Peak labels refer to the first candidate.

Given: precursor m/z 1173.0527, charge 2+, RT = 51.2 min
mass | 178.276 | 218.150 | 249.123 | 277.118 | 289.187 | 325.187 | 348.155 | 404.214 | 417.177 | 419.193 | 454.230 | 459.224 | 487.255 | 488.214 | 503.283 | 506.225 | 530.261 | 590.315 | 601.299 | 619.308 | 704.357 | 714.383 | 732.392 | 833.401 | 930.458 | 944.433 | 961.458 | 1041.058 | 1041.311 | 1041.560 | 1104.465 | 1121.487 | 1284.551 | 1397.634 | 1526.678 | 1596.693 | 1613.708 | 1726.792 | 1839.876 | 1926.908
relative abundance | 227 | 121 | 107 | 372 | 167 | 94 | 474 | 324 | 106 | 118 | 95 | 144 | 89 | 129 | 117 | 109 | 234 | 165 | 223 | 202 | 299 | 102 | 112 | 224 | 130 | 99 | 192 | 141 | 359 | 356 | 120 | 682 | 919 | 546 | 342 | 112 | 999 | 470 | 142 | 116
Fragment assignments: 218.150 (y2), 289.187 (y3), 404.214 (y4), 503.283 (y5), 590.315 (y6), 704.357 (y7), 833.401 (y8), 961.458 (y9), 1121.487 (y10), 1284.551 (y11), 1397.634 (y12), 1526.678 (y13), 1613.708 (y14), 1726.792 (y15), 1839.876 (y16), 1926.908 (y17), 277.118 (b2), 348.155 (b3), 419.193 (b4), 506.225 (b5), 619.308 (b6), 732.392 (b7), 944.433 (y9-NH3), 1104.465 (y10-NH3), 1596.693 (y14-NH3), 488.214 (b5-H2O), 601.299 (b6-H2O), 714.383 (b7-H2O), 930.458 (b9-H2O), 249.123 (a2)
Putative IDs:
* FEAASLLSELYC[Carbamidomethyl]QENSVDAAK	confident
Modifications: carbamidomethylation on C12; Matched intensity: 82%; Bond coverage: 18 of 20; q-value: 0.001; Neutral mass: 2344.091 Da; Residues the ladder does not order: F1-E2, A20-K21

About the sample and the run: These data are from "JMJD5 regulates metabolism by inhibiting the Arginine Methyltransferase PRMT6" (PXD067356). The study covers Homo sapiens and Mus musculus. The study asks how the dioxygenase JMJD5 acts on its targets and identifies arginine hydroxylation of ISY1, which then inhibits PRMT6. These runs analyse ISY1 in the presence of wild-type or catalytically dead JMJD5, in triplicate, presumably to detect the JMJD5-dependent hydroxylation. Conditions of this sample: genotype: JMJD5 catalytically dead mutant. Proteins were cut into peptides with trypsin. Setup: Orbitrap Fusion Lumos, HCD.